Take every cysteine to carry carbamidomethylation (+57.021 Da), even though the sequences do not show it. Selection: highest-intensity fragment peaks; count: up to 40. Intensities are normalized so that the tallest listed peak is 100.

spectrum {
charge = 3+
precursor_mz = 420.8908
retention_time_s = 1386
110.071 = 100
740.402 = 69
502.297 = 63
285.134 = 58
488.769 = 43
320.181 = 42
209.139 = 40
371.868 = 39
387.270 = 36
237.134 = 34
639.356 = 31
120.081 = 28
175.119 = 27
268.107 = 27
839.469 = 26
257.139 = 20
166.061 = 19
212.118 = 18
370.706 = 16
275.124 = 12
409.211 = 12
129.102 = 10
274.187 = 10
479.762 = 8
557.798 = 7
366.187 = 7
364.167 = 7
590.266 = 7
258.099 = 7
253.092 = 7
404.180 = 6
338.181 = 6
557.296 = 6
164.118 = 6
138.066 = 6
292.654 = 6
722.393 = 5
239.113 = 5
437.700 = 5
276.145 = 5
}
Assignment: FHHVTHDLVR
Assignment confidence: 0.99
Other possibilities: none found
Calculated mass: 1259.6523 Da; Precursor mass error: -1.4 ppm; Intensity explained: 85%; Backbone bonds with an ion: 9 of 9; Protein match: Transformation/transcription domain-associated protein (TRRAP, Q9Y4A5); Position in protein: 1238-1247; Species: Homo sapiens; Observed mass: 1259.651 Da; Order not fixed by the main ion series: none
Peak assignments:
110.071,Imm-H
120.081,Imm-F
175.119,y1
209.139,internal HV-CO
237.134,internal HV
239.113,internal TH
253.092,internal HD
257.139,a2
274.187,y2
275.124,internal HH
285.134,b2
320.181,y5 2+
338.181,internal HVT
370.706,y6 2+
371.868,y9 3+
387.270,y3
404.180,b3-H2O
437.700,b7 2+
479.762,y8-H2O 2+
488.769,y8 2+
502.297,y4
557.296,y9 2+
557.798,y9 2+ iso1
639.356,y5
722.393,y6-H2O
740.402,y6
839.469,y7

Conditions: organism=Homo sapiens. Note that fragmentation was by HCD.